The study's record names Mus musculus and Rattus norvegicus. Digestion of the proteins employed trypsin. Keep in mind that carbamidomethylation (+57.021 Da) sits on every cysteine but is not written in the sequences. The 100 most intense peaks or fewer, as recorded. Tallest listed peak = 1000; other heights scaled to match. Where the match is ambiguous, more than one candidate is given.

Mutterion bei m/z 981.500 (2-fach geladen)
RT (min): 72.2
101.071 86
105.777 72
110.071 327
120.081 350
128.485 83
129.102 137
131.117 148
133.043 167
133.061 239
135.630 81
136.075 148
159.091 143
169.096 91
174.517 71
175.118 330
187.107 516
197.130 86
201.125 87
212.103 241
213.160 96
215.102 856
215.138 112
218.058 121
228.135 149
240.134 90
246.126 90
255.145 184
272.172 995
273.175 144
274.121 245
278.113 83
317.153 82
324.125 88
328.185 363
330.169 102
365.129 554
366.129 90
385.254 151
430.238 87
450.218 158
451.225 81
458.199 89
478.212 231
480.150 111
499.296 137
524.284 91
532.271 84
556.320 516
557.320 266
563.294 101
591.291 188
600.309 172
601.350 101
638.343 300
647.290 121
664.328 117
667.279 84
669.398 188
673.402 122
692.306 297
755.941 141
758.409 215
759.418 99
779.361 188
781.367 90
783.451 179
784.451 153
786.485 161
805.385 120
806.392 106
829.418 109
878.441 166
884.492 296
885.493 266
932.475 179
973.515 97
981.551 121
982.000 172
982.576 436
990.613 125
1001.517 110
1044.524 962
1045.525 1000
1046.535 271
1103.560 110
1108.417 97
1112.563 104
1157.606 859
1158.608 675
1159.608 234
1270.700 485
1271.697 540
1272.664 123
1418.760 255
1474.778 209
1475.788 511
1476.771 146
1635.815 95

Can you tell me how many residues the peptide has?
A total of 17 residues.

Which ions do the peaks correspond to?
- 175.118: y1 +R
- 272.172: y2 +P
- 385.254: y3 +I
- 499.296: y4 +N
- 556.320: y5 +G
- 669.398: y6 +I
- 783.451: y7 +N
- 884.492: y8 +T
- 1044.524: y9 +C
- 1157.606: y10 +L
- 1270.700: y11 +L
- 1474.778: y13 +GF
- 215.102: b2 +DV
- 328.185: b3 +L
- 692.306: b6 +CGF
- 805.385: b7 +L
- 255.145: y2-NH3
- 187.107: a2
- 213.160: int(VL)
- 218.058: int(CG)
- 228.135: int(NI)
- 246.126: int(LC-CO)
- 274.121: int(LC)
- 365.129: int(CGF)
- 478.212: int(LCGF)
- 120.081: Imm-F
- 133.043: Imm-C(cam)
- 273.175: y2 isotope
- 366.129: int(CGF) isotope
- 557.320: y5 isotope
- 784.451: y7 isotope
- 806.392: b7 isotope
- 885.493: y8 isotope
- 1045.525: y9 isotope
- 1046.535: y9 2nd isotope
- 1158.608: y10 isotope
- 1159.608: y10 2nd isotope
- 1271.697: y11 isotope

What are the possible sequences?
DVLCGFLLCTNIGNIPR (confident)

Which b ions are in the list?
b2, b3, b6 and b7.

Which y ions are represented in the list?
y1, y2, y3, y4, y5, y6, y7, y8, y9, y10, y11 and y13.

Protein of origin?
ADAM metallopeptidase domain 22 (Adam22, A0A8I5Y6E8, Rattus norvegicus), residues 594 to 610; the same sequence is also encoded elsewhere (other genes: 2).